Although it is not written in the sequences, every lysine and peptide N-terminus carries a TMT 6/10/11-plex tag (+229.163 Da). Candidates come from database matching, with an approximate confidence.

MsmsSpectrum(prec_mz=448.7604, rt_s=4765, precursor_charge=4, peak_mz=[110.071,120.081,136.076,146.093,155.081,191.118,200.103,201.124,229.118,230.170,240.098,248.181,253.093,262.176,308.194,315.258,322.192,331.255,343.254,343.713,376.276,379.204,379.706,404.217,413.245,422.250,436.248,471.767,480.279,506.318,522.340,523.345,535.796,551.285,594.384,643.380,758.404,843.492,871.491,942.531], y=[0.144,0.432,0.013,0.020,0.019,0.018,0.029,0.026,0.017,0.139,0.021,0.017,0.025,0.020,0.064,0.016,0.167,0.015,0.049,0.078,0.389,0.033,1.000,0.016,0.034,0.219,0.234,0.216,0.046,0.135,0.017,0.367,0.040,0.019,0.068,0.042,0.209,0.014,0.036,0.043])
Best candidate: LYHDIAQQAFK [0.99]
PTMs: only the fixed ones
Formula: C78[13C]8H132N18[15N]2O21
Precursor error: +2.2 ppm
Intensity explained: 86%
Backbone bonds with an ion: 10 of 10
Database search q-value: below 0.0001
From protein: Eukaryotic translation initiation factor 3 subunit A (EIF3A, Q14152)
Taxon: Homo sapiens
Marked peaks:
ion	m/z
y1	376.28
y2	523.35
y2++	262.18
y3	594.38
b1	343.25
b2	506.32
b3	643.38
b3++	322.19
b4	758.40
b4++	379.71
b5	871.49
b5++	436.25
b6	942.53
b6++	471.77
b7++	535.80
a1	315.26
a5	843.49
internal AQ	200.10
internal DI-CO	201.12
internal DI	229.12
internal HD	253.09
immonium H	110.07
immonium F	120.08
immonium Y	136.08
tag ion	230.17

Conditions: Species: Homo sapiens. The sample: strain: HUDEP2; material: cells; mixed conditions: wild type and HBB knockout. Digestion: trypsin. The instrument was LTQ Orbitrap, and the fragmentation method was HCD.